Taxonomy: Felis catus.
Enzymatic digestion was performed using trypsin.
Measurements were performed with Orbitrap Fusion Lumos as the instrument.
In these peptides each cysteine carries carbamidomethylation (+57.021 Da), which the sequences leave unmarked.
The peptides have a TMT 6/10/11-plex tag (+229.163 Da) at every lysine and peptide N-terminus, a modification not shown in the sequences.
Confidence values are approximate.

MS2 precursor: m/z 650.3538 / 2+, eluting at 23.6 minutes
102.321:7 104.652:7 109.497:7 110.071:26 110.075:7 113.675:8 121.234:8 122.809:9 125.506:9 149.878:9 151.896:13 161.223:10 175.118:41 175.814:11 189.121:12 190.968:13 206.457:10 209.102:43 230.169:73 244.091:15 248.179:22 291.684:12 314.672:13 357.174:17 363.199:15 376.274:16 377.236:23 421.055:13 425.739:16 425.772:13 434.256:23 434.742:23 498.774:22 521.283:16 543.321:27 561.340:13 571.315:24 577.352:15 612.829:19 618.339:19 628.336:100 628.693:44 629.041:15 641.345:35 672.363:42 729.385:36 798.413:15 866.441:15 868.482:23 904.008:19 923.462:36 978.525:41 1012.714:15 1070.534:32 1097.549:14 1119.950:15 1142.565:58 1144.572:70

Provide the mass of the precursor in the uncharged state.
Neutral mass = 2 × (m/z − 1.00728) = 1298.693 Da.

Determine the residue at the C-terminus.
It is arginine (R).

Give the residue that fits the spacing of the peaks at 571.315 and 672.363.
The gap equals 101.048 and corresponds to threonine (T), which has a residue mass of 101.048.

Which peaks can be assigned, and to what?
imm. H	110.071
y1	175.118
whole tag	230.169
y5^2	314.672
internal-VQE	357.174
b1	377.236
b6-H2O^2	425.739
b2	434.256
b6^2	434.742
b7^2	498.774
a3	543.321
b3	571.315
y5	628.336
p-H2O^2	641.345
b4	672.363
y6	729.385
y7	866.441
b6	868.482
y8	923.462
b7-H2O	978.525

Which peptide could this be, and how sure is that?
* FGHTPVQER (confidence 99%)

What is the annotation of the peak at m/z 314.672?
Ion: y5^2. m/z: 314.672. Corresponds to the last 5 residues (PVQER), charge 2+.